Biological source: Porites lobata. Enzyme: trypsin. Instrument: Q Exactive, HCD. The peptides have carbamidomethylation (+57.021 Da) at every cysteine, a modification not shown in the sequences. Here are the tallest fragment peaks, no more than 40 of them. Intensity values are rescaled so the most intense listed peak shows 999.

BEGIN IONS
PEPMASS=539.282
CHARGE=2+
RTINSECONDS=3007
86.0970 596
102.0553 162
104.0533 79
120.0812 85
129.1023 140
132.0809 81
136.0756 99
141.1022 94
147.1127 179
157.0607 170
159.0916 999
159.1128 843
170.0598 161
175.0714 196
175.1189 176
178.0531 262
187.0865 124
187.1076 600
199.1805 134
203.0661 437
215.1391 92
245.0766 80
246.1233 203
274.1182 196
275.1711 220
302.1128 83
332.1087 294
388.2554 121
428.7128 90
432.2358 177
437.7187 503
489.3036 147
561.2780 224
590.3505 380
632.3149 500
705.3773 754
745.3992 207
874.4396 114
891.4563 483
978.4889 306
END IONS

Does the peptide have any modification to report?
No.

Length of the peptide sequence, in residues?
The peptide has 10 residues.

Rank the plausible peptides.
VSWDTTLGAK
Confidence: 99%

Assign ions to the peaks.
y1 at 147.1127; y3 at 275.1711; y4 at 388.2554; y5 at 489.3036; y6 at 590.3505; y7 at 705.3773; y8 at 891.4563; y9 at 978.4889; b2 at 187.1076; y1-H2O at 129.1023; y8-NH3^2 at 437.7187; a2 at 159.1128; int TL at 215.1391; int SW-CO at 246.1233; int SW at 274.1182; int WD at 302.1128; L/I immonium at 86.0970; W immonium at 159.0916